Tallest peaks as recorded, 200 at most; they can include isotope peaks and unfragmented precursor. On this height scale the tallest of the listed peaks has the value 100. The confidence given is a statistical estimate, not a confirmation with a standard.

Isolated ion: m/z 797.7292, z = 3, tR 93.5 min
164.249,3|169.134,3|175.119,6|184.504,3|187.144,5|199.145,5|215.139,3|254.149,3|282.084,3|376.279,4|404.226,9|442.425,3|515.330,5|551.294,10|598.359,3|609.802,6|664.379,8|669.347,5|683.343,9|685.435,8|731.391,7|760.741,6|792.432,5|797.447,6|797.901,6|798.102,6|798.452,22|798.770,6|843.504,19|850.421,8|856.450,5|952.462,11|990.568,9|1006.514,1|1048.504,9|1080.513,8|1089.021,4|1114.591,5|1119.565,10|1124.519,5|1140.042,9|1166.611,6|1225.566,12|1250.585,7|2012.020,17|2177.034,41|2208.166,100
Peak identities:
175.12  y1
187.14  a2
215.14  b2
254.15  b3-H2O
404.23  y3
551.29  y4
598.36  b6
664.38  y5
792.43  y6
952.46  y7
1080.51  y19-NH3(2+)
1089.02  y19(2+)
1124.52  y9
1166.61  b11
1225.57  y10
2177.03  y19
Peptide: LTGGLRLPNDETGDC(cam)QLFTQR (near certain, 99%)
Molecular formula: C100H163N31O35S
Theoretical neutral mass: 2390.1649 Da
Matched intensity: 31%
Backbone bonds with an ion: 10 of 20
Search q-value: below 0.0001
Probably co-isolated: LAPVGDKVTDKDYFGTGLGIAVR/3 at m/z 798.10, with y5 515.33, y7 685.44, y9 843.50, y10 990.57, y21 2208.17

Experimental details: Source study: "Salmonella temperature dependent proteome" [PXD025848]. The sample is from Salmonella enterica subsp. enterica serovar Typhimurium str. 14028S. The study examines how Salmonella Typhimurium adapts its proteome to growth outside the host, combining nutrient-rich (LB) or minimal (PCN) medium with growth temperatures from 8 °C to 37 °C. Whole-cell lysates of wild-type cultures at late-log phase were analysed by label-free quantification, with three biological replicates per condition. Each lower temperature was compared with 37 °C in the same medium. Sample conditions: strain: 14028s (NCTC 12023); genotype: wild type; material: whole cell lysate; treatment: growth temperature 20 °C; medium: LB medium. Enzyme: trypsin. Acquisition was done on Q Exactive.